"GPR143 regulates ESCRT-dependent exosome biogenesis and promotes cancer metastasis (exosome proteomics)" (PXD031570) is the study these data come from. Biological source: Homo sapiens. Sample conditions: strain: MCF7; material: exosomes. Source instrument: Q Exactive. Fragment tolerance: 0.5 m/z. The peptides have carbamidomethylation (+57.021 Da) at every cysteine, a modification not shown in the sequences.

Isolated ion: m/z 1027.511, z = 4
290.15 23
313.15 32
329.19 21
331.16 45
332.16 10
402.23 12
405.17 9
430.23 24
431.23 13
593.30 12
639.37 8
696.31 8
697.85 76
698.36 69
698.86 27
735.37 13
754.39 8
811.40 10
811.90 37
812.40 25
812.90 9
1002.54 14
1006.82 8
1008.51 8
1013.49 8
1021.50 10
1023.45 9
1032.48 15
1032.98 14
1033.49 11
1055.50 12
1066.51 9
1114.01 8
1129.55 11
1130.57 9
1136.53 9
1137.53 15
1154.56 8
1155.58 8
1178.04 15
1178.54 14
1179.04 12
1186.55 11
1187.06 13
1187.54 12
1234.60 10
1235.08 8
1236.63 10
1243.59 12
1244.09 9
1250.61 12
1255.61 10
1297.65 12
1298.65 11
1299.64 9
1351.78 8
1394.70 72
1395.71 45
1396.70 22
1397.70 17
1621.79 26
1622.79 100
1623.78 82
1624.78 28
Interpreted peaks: none made
Peptide call: not identified
Precursor neutral mass: 4106.015 Da